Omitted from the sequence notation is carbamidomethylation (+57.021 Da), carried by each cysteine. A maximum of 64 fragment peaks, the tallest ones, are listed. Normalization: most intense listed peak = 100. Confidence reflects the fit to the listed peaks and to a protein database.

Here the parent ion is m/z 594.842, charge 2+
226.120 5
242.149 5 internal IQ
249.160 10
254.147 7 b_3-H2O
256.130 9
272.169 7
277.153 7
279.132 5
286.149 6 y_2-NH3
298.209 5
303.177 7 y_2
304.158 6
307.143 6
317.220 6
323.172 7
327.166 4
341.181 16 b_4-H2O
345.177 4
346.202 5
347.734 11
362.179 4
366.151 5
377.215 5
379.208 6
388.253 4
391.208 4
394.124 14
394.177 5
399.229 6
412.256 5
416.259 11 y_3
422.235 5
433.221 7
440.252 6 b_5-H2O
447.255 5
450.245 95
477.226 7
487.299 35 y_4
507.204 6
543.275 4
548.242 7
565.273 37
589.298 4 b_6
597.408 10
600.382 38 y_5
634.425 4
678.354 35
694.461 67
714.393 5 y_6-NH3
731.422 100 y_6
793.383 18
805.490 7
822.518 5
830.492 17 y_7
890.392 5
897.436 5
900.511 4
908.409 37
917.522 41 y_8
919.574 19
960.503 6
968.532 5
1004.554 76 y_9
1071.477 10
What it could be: {"ALSSVMLAIQR": "99%"}
Chemical formula: C51H93N15O15S; Share of listed intensity explained: 40%; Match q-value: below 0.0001; Order not shown by the fragments: A1-L2, Q10-R11

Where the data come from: In terms of species, the sample is from Arabidopsis thaliana. The sample: extract: IgG bead affinity purification, in-gel tryptic digest. Proteins were digested with trypsin. The data come from maXis.